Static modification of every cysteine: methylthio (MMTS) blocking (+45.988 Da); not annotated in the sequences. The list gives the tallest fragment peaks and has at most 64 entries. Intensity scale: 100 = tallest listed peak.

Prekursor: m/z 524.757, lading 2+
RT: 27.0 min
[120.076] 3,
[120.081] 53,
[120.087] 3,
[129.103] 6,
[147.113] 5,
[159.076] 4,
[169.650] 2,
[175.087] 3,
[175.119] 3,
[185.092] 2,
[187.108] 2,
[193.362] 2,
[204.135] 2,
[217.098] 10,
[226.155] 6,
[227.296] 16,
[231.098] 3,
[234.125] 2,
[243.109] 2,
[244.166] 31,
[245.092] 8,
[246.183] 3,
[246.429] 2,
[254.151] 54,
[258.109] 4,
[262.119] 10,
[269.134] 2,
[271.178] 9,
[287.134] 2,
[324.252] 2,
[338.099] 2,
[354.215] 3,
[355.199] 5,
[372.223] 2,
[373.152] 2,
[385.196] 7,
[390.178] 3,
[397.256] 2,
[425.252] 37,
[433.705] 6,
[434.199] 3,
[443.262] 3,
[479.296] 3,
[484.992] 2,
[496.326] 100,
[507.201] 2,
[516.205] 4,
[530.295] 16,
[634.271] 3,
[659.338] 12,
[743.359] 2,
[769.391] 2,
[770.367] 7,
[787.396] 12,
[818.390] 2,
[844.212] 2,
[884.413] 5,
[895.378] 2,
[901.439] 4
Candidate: FNQESAQPK
Estimated probability: 0.99
Formula: C45H69N13O16
Calculated monoisotopic mass: 1047.4985 Da
Neutral mass: 1047.499 Da
Order not shown by the fragments: none
Ion assignments: 120.081: F immonium; 129.103: y1-18; 147.113: y1; 226.155: y2-18; 234.125: a2; 244.166: y2; 245.092: b2-17; 262.119: b2; 287.134: int(SAQ); 354.215: y3-18; 355.199: y3-17; 372.223: y3; 373.152: b3-17; 385.196: y7-18^2; 390.178: b3; 425.252: y4-18; 443.262: y4; 530.295: y5; 659.338: y6; 769.391: y7-18; 770.367: y7-17; 787.396: y7; 884.413: y8-17; 901.439: y8

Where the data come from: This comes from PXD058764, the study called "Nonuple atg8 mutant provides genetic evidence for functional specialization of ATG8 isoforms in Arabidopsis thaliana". Derived from Arabidopsis thaliana. Sample conditions: strain: Col-0; material: seedlings, 7-day-old; extract: streptavidin pull-down of biotinylated proteins, on-bead trypsin digest. Enzyme: trypsin. Peptides were fragmented with HCD and the spectra were recorded on Orbitrap Exploris 480.